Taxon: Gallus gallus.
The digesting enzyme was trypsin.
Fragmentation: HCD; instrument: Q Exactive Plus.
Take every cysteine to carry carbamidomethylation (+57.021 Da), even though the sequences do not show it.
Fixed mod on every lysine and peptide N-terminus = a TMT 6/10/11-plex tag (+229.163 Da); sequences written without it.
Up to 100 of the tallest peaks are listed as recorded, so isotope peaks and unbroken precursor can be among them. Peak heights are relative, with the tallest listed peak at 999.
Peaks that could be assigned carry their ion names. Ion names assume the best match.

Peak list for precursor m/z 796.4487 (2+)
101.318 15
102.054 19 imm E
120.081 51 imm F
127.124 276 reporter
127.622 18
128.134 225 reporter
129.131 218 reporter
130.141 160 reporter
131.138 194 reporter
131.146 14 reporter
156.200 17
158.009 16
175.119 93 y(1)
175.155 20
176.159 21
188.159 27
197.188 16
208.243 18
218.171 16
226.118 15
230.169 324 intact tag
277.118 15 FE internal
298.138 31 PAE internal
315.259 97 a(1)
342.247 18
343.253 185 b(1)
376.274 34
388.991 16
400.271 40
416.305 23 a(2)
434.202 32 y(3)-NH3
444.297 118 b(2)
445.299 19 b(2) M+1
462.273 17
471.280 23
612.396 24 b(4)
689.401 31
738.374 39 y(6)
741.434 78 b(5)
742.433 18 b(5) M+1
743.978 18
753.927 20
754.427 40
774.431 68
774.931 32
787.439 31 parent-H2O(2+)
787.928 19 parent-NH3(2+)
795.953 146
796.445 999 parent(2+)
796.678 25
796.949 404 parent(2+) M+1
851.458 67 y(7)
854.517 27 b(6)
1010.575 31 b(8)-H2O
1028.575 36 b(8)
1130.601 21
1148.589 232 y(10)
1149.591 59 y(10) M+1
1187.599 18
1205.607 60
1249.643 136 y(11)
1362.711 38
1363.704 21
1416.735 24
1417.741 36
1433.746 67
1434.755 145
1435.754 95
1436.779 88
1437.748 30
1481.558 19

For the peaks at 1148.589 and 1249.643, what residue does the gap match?
Observed 101.054, residue mass 101.048, matched to threonine (T).

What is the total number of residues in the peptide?
Peptide length = 12 residues.

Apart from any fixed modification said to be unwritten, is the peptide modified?
Modifications to report: none.

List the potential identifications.
ITPAEISSLFER
Conf.: firm